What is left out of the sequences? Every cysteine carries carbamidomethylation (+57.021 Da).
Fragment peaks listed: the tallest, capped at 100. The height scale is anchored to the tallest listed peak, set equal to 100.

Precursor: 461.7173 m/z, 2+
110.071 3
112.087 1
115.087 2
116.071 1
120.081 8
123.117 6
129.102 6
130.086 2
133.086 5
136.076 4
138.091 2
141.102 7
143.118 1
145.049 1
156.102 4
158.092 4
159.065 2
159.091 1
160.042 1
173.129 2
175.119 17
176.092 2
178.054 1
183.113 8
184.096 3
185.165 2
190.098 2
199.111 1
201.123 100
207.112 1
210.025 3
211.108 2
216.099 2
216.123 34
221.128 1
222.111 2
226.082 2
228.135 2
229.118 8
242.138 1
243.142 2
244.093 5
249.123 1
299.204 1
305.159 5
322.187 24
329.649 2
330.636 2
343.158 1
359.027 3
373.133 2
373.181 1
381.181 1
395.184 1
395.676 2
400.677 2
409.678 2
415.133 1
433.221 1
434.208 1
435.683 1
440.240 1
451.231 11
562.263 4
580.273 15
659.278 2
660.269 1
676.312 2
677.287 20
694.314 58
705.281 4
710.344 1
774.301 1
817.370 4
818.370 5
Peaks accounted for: y1 +R 175.119; y2 +F 322.187; y3 +E 451.231; y4 +E 580.273; y5 +N 694.314; b2 +DL 229.118; b3 +N 343.158; y1-NH3 158.092; y2-NH3 305.159; y3-H2O 433.221; y4-H2O 562.263; y5-NH3 677.287; b2-H2O 211.108; a2 201.123; int. NE-CO 216.099; int. NE-H2O 226.082; int. LN 228.135; int. NE 244.093; int. NEE 373.133; imm(R-NH3) 112.087; imm(F) 120.081
Top candidate: DLNEEFR, probability 99%
Modified residues: none
Elemental formula: C39H59N11O15
Calculated monoisotopic mass: 921.4192 Da
Matched intensity: 65%
Precursor neutral mass: 921.420 Da

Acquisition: Enzyme used for proteolysis: trypsin.